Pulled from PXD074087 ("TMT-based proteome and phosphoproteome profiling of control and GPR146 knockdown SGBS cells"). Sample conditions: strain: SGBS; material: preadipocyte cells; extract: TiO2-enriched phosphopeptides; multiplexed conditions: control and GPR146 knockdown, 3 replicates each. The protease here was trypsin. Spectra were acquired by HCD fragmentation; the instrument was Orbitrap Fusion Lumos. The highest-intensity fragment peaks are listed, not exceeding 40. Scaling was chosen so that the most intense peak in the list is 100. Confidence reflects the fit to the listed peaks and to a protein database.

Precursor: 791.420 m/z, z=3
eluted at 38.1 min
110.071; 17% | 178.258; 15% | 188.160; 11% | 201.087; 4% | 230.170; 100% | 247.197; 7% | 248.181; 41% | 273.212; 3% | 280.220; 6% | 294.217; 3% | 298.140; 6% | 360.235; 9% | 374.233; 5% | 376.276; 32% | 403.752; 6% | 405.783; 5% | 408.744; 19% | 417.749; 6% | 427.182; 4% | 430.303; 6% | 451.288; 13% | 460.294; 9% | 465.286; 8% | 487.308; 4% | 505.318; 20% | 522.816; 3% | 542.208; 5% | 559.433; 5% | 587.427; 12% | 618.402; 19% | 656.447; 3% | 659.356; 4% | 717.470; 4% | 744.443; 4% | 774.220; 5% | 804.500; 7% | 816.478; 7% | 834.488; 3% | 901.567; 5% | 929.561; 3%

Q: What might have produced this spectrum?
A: {"[TMT6plex]-K[TMT6plex]C[Carbamidomethyl]S[Phospho]LPAEEDSVLEK[TMT6plex]": "probable, 90%", "[TMT6plex]-K[TMT6plex]C[Carbamidomethyl]SLPAEEDS[Phospho]VLEK[TMT6plex]": "outside chance, 5%"}

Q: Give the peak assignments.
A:
230.170	tag ion
376.276	y1
505.318	y2
408.744	b3-H3PO4^2
618.402	y3
587.427	b1
465.286	b4-H3PO4^2
816.478	b3-H3PO4
804.500	y5
298.140	internal-PAE
559.433	a1
374.233	b2^2
542.208	internal-PAEED
427.182	internal-PAEE
717.470	y4
487.308	y2-H2O
294.217	b1^2
929.561	b4-H3PO4